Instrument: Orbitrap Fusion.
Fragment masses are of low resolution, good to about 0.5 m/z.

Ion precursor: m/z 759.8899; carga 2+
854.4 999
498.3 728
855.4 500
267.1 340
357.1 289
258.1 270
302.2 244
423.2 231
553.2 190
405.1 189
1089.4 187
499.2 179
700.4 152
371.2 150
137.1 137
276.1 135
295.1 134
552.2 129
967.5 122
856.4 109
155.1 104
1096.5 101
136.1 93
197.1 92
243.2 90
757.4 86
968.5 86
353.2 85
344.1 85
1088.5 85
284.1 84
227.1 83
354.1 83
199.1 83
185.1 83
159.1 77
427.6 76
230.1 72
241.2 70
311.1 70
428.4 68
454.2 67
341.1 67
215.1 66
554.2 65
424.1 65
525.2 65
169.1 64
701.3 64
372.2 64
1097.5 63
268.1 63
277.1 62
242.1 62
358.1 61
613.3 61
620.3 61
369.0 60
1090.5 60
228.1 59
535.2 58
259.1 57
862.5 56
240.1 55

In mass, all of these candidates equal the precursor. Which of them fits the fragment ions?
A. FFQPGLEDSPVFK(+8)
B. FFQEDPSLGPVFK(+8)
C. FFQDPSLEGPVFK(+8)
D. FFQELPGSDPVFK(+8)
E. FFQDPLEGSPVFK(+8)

D
Matched b and y ions: 8 for A, 9 for B, 7 for C, 13 for D and 7 for E.

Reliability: 99%
Assigned peaks:
137.1	y1-H2O
155.1	y1
267.1	a2
284.1	y2-H2O
295.1	b2
302.2	y2
405.1	b3-H2O
423.2	b3
424.1	b3 isotope
427.6	y8 2+
498.3	y4
499.2	y4 isotope
535.2	b4-NH3
552.2	b4
613.3	y5
700.4	y6
701.3	y6 isotope
757.4	y7
854.4	y8
855.4	y8 isotope
967.5	y9
968.5	y9 isotope
1096.5	y10
1097.5	y10 isotope